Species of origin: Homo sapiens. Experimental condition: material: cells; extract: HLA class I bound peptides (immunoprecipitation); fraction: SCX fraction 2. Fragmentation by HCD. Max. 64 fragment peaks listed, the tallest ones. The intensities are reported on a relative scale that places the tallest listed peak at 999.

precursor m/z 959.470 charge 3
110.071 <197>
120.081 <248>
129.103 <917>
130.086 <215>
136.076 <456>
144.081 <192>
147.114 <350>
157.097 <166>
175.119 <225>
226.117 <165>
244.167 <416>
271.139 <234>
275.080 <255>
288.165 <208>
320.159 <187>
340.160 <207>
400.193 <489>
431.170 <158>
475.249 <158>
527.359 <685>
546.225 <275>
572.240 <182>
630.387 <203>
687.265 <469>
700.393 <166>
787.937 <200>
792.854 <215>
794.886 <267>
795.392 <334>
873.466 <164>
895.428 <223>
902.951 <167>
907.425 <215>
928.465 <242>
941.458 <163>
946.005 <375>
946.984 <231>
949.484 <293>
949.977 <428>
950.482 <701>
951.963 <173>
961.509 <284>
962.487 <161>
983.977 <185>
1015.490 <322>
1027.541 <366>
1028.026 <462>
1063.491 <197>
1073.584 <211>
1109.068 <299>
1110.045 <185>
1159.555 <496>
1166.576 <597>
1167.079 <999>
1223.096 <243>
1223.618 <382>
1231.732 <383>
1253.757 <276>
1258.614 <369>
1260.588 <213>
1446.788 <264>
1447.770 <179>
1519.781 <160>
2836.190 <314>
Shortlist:
#1 GVNC(cam)IDYYSGGDKPYLISGADDRLVK selected as M+1 (confidence 90%)
PTMs: carbamidomethylation on C4
Formula: C126H195N33O42S
Theoretical neutral mass: 2874.3858 Da
Protein's organism: Homo sapiens
Observed mass: 2875.388 Da (M+1 peak)
Order not fixed by the main ion series: G1-V2, S9-D12, P14-L16, I17-S18, G19-D21, D22-V25
Marked peaks: 147.114 -> y1 +K, 630.387 -> y5, 873.466 -> y8 +GAD, 1073.584 -> y10 +IS, 1446.788 -> y13 +PYL, 787.937 -> y14++ +K, 946.005 -> y18++, 1027.541 -> y19++ +Y, 1109.068 -> y20++ +Y, 1166.576 -> y21++ +D, 1223.096 -> y22++ +I, 157.097 -> b2 +GV, 271.139 -> b3 +N, 431.170 -> b4 +C(cam), 130.086 -> y1-NH3, 129.103 -> a2, 136.076 -> Y immonium, 1167.079 -> y21++ isotope